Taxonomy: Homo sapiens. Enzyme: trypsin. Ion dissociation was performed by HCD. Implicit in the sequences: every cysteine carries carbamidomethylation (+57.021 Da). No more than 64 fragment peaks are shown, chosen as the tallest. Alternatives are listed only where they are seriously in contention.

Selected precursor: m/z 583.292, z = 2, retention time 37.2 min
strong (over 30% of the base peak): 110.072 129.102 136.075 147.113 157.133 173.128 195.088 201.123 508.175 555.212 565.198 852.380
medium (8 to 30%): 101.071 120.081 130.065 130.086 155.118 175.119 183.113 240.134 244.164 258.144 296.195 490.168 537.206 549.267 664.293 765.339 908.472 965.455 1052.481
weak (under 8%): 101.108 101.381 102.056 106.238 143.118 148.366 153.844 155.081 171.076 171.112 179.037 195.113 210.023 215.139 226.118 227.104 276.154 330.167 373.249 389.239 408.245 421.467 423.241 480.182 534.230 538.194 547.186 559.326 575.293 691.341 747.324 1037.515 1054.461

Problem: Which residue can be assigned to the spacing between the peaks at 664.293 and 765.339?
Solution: For a gap of 101.046, the match is threonine (T), with residue mass 101.048.

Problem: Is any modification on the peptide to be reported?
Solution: Yes, list deamidation on N6.

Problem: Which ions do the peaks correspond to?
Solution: 147.113 -> y1, 276.154 -> y2, 389.239 -> y3, 549.267 -> y4, 664.293 -> y5, 765.339 -> y6, 852.380 -> y7, 965.455 -> y8, 1052.481 -> y9, 201.123 -> b2, 129.102 -> y1-H2O, 130.086 -> y1-NH3, 258.144 -> y2-H2O, 747.324 -> y6-H2O, 183.113 -> b2-H2O, 296.195 -> b3-H2O, 173.128 -> a2, 101.108 -> immonium K, 102.056 -> immonium E

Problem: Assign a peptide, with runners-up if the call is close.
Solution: LSLSTN(+0.98)CIEK
Reliability: 0.99

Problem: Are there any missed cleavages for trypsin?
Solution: No site was missed.

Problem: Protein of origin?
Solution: Dynein axonemal light chain 1 (DNAL1, Q4LDG9), residues 53 to 62.